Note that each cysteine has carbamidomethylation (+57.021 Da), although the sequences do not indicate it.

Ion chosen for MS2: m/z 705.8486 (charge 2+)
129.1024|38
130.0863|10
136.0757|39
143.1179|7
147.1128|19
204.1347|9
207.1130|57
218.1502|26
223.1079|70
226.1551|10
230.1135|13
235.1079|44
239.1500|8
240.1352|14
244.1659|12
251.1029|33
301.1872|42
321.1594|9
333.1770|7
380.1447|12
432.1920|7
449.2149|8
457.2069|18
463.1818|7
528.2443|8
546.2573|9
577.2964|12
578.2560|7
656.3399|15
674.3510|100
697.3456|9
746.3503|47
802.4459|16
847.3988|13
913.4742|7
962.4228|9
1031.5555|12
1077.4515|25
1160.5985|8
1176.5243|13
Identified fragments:
y1-H2O	129.1024
y1-NH3	130.0863
imm Y	136.0757
y1	147.1128
y2	218.1502
a2	223.1079
int(KP)	226.1551
int(TQ)	230.1135
b2	251.1029
y3	333.1770
b3	380.1447
int(PPFD)	457.2069
b4-H2O	463.1818
int(PPFDA)	528.2443
y5	577.2964
y6-H2O	656.3399
y6	674.3510
y7	802.4459
y8-NH3	913.4742
y9	1031.5555
y10	1160.5985
b10-NH3	1176.5243
Sequence: SYETQKPPFDAK (99%)
Mods: none; Intensity explained: 60%; Bonds covered: 8 of 11; Protein: NADPH--cytochrome P450 reductase (POR, A0A9L0S2P0); Location: 327-338; Observed mass: 1409.683 Da

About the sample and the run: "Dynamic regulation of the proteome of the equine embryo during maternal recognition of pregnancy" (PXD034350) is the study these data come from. Material from Equus caballus was analysed. The sample: material: embryo (conceptus). Proteins were proteolysed with trypsin. Mass spectrometer Q Exactive HF, fragmentation HCD.